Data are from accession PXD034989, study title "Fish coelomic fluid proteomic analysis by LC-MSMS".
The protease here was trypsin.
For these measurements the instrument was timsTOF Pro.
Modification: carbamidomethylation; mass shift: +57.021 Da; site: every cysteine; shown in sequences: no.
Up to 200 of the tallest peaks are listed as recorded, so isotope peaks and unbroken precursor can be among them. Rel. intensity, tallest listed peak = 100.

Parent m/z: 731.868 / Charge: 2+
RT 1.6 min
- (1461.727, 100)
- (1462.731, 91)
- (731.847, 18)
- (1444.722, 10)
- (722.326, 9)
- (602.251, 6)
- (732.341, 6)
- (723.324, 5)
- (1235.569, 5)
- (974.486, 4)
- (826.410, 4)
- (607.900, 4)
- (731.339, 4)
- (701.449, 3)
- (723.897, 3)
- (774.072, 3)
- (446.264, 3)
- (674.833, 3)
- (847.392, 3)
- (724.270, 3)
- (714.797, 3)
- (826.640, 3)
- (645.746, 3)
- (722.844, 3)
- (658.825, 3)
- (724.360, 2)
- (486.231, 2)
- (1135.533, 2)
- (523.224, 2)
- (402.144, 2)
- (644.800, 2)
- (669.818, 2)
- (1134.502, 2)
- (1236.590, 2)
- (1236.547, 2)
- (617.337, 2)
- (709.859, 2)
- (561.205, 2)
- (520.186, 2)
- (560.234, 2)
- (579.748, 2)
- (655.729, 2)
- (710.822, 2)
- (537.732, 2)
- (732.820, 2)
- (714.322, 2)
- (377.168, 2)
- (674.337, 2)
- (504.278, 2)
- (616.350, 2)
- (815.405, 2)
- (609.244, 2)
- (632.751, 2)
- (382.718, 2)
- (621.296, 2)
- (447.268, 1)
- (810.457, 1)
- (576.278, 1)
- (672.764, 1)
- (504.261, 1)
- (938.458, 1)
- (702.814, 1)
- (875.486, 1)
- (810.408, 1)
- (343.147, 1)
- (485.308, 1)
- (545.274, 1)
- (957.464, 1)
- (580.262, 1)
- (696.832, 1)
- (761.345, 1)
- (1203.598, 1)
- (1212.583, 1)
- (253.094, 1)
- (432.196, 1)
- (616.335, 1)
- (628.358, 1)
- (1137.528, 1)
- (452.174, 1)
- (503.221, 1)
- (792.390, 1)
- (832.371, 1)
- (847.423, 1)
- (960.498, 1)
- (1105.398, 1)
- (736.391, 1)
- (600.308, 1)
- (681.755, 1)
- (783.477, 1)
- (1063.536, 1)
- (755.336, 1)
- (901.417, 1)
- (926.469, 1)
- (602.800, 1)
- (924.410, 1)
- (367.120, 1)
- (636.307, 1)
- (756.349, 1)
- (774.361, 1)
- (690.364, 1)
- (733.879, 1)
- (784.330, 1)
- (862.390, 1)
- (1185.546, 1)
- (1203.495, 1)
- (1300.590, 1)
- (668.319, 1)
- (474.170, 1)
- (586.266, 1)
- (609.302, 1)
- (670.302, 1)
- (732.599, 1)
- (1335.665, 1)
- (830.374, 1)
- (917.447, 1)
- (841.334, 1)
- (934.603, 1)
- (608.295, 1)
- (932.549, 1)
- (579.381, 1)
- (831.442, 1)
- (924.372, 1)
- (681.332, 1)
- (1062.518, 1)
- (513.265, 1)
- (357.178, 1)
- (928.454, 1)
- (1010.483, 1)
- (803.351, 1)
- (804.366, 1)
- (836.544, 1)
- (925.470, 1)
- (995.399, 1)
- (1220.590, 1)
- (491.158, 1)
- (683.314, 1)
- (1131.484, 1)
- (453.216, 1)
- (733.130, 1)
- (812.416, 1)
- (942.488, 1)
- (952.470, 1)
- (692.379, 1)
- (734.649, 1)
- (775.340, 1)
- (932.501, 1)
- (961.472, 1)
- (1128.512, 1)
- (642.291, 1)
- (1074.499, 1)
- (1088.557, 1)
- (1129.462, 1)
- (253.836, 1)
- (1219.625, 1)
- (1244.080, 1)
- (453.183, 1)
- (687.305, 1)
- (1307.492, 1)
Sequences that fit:
  KVTCSGVDIQNNK, 90%
Elemental formula: C59H103N19O22S; Calculated monoisotopic mass: 1461.7246 Da; Cleavages seen: 8 of 12
Peak assignments:
* 357.178 = y6-H2O^2
* 486.231 = y4-NH3
* 576.278 = b5
* 616.335 = y5
* 658.825 = b12^2
* 812.416 = y7-H2O
* 830.374 = b8-NH3
* 847.392 = b8
* 957.464 = y9-NH3
* 960.498 = b9
* 974.486 = y9
* 1088.557 = b10
* 1134.502 = y10
* 1185.546 = b11-NH3
* 1235.569 = y11
* 1462.731 = precursor